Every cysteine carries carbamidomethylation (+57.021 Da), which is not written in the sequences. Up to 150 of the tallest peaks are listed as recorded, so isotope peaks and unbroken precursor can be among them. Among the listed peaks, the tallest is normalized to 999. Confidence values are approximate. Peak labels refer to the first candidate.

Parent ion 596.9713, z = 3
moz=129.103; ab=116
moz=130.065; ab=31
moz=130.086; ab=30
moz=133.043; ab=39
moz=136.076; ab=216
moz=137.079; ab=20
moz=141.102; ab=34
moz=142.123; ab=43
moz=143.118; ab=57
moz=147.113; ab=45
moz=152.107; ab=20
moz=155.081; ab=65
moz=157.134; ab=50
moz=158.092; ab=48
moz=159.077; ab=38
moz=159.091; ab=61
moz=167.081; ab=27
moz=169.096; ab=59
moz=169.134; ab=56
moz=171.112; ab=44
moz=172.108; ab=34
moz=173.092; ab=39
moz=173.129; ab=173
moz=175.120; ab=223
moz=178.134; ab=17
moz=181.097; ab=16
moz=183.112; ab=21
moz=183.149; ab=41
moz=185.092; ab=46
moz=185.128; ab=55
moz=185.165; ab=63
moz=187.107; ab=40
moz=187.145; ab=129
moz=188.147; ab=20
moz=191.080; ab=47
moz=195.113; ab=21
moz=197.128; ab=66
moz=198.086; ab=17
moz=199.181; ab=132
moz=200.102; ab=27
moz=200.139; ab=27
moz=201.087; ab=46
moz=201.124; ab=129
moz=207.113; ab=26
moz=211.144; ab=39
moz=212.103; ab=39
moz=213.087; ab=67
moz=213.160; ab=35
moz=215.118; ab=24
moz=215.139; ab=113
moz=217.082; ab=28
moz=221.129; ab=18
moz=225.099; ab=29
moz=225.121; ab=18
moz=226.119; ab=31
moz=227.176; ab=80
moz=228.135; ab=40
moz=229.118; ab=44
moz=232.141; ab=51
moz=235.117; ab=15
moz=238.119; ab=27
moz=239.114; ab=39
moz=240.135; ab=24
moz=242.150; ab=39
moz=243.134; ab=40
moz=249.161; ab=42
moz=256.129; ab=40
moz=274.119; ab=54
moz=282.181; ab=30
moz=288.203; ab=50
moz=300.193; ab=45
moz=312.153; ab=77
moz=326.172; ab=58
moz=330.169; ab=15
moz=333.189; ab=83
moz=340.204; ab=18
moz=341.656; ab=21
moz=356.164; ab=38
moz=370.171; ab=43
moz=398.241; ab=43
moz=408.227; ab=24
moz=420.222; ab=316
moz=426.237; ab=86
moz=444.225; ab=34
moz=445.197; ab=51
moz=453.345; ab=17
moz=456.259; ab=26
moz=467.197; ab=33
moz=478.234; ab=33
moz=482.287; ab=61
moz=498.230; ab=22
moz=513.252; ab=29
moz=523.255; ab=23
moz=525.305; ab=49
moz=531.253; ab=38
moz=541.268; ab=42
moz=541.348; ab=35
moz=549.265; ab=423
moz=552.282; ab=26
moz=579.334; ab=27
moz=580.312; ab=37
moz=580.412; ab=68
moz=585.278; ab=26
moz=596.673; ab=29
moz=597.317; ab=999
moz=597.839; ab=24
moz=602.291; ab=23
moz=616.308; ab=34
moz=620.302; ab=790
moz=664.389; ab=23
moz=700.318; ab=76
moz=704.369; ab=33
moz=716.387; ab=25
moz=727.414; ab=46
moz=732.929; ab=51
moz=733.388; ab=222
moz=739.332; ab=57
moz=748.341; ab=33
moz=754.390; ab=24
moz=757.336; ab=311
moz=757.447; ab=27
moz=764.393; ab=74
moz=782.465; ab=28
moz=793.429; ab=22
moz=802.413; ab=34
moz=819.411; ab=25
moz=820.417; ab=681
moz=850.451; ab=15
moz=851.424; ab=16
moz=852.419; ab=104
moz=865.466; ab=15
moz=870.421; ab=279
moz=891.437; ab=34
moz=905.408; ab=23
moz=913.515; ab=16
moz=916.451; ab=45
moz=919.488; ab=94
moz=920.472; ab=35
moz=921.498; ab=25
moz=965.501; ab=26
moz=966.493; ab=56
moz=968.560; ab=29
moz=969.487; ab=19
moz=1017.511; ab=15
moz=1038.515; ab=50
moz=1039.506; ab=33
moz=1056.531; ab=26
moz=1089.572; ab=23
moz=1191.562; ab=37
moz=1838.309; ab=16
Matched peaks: 175.120 [y1], 232.141 [y2], 333.189 [y3], 420.222 [y4], 549.265 [y5], 620.302 [y6], 733.388 [y7], 820.417 [y8], 919.488 [y9], 215.139 [b2], 330.169 [b3], 445.197 [b4], 700.318 [b7], 757.336 [b8], 870.421 [b9], 969.487 [b10], 1056.531 [b11], 158.092 [y1-NH3], 215.118 [y2-NH3], 531.253 [y5-H2O], 602.291 [y6-H2O], 802.413 [y8-H2O], 197.128 [b2-H2O], 312.153 [b3-H2O], 739.332 [b8-H2O], 852.419 [b9-H2O], 1038.515 [b11-H2O], 187.145 [a2], 143.118 [int. GL-CO], 155.081 [int. PG], 157.134 [int. LA-CO], 159.077 [int. GT], 169.096 [int. VS-H2O], 171.112 [int. GL], 173.092 [int. AE-CO], 173.129 [int. SL-CO], 183.112 [int. SL-H2O], 185.092 [int. DP-CO], 185.128 [int. LA], 185.165 [int. LV-CO], 187.107 [int. VS], 201.087 [int. AE], 201.124 [int. SL], 213.087 [int. DP], 213.160 [int. LV], 217.082 [int. TD], 238.119 [int. PGT-H2O], 256.129 [int. PGT], 282.181 [int. LVS-H2O], 300.193 [int. LVS], 426.237 [int. PGTGL], 525.305 [int. PGTGLV], 188.147 [a2 M+1]
Top hit: LTDDPGTGLVSLAESTGR, probability 99%
Modified residues: none
Share of listed intensity explained: 56%
Bonds covered: 14 of 17
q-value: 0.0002
Source protein: Sugar epimerase YhfK (yhfK, A0ABY3Z3Z5)
Protein positions: 158-175
Species: Streptomyces rimosus
Residues the ladder does not order: L1-T2, P5-T7

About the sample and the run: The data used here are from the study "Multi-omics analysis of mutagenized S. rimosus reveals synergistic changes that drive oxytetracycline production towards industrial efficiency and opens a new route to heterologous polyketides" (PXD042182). Taxonomy: Streptomyces rimosus subsp. rimosus. Experimental condition: material: cells. Proteins were digested with trypsin. The mass spectrometer was Q Exactive HF. Processing: isotope clusters collapsed and converted to charge 1; other peaks left as measured.